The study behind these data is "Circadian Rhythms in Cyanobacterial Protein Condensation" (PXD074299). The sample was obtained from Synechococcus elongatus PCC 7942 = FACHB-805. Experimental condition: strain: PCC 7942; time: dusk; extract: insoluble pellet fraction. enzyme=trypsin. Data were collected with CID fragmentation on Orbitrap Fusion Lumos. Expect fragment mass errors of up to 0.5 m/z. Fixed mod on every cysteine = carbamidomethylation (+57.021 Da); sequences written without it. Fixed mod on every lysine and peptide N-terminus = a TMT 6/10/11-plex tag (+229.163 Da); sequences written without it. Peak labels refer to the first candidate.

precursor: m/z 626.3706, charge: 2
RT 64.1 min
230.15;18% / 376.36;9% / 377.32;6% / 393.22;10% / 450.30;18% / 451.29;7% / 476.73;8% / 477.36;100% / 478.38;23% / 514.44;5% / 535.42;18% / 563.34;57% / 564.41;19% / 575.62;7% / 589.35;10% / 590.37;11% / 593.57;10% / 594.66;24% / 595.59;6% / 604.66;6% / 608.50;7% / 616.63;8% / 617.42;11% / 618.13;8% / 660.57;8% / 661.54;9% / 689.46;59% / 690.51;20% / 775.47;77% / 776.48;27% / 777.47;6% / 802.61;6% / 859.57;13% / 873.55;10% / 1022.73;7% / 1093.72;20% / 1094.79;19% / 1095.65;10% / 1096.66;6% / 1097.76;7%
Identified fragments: {"y(1) +K": 376.36, "y(2) +T": 477.36, "y(4) +PD": 689.46, "y(5) +L": 802.61, "y(6) +G": 859.57, "b(1) +Y": 393.22, "b(2) +G": 450.30, "b(3) +L": 563.34, "b(4) +P": 660.57, "b(5) +D": 775.47, "a(3)": 535.42, "p-H2O++": 617.42, "b(2) isotope": 451.29, "y(2) isotope": 478.38, "b(3) isotope": 564.41, "y(4) isotope": 690.51, "b(5) isotope": 776.48}
Assignment: YGLPDTK
Certainty: 99%
Modified residues: only the fixed ones
Molecular formula: C52[13C]8H96N10[15N]2O16
Observed mass: 1250.727 Da